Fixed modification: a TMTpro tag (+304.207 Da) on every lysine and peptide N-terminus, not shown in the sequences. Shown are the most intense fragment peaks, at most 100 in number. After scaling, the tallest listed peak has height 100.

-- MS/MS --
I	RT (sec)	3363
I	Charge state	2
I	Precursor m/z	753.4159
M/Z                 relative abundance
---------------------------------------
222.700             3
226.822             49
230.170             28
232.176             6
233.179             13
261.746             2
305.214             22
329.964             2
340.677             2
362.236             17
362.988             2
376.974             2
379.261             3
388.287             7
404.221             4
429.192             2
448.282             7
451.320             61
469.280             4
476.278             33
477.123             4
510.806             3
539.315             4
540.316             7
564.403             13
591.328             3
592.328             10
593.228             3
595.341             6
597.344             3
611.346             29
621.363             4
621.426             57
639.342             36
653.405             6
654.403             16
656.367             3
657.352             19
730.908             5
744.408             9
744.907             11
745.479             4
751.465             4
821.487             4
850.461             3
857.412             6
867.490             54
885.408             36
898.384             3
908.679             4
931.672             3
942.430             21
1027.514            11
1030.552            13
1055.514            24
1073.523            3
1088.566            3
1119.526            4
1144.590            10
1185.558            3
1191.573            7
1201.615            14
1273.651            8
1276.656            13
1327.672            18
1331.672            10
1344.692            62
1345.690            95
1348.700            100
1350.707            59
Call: GNYN(+0.98)MGLK - 0.90
Mods: deamidation on N4; Calculated monoisotopic mass: 1504.8205 Da; Mass error: -2.2 ppm; Intensity explained: 42%; Backbone bonds with an ion: 6 of 7; Protein match: Large ribosomal subunit protein uL5 (rplE, Q6MJ25); Precursor neutral mass: 1504.817 Da; Order taken from the database: N4-M5
Fragment matches:
305.214  cleaved tag
362.236  b1
448.282  a2
451.320  y1
476.278  b2
564.403  y2
611.346  a3
621.426  y3
639.342  b3
744.408  parent-H2O^2
744.907  parent-NH3^2
850.461  y5-NH3
857.412  a5
867.490  y5
885.408  b5
942.430  b6
1027.514  a7
1030.552  y6
1055.514  b7
1144.590  y7

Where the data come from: Digestion: trypsin. Instrument | Orbitrap Fusion Lumos.